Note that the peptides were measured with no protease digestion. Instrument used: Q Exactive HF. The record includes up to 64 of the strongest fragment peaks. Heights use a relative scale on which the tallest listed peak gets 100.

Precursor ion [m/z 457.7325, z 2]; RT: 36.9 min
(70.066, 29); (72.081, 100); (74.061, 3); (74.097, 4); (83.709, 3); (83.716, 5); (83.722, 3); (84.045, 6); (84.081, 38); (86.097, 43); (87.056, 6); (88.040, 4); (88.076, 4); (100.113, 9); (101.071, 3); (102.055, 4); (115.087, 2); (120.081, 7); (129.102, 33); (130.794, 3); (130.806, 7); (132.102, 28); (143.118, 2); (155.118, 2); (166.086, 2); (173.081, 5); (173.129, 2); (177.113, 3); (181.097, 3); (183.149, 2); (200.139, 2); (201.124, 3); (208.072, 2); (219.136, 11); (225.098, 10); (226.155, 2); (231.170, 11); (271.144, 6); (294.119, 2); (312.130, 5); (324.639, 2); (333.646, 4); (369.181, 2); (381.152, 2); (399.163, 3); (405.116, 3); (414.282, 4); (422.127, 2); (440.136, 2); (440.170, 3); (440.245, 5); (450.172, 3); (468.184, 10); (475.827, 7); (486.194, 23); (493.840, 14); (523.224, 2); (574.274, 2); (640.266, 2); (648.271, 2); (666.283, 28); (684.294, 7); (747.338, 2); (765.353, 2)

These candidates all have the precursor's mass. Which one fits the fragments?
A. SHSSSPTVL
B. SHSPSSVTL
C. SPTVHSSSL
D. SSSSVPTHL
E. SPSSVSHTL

The answer is A. The number of matched b and y ions is 7 for A, 3 for B, 2 for C, 1 for D and 1 for E.

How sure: firm, 99%
Peak annotations: 70.066 immonium P, 72.081 immonium V, 74.061 immonium T, 86.097 immonium L/I, 132.102 y1, 173.129 TV-CO internal, 201.124 TV internal, 225.098 b2, 231.170 y2, 294.119 b3-H2O, 312.130 b3, 333.646 b7-H2O^2, 381.152 b4-H2O, 399.163 b4, 468.184 b5-H2O, 486.194 b5, 666.283 b7-H2O, 684.294 b7, 765.353 b8-H2O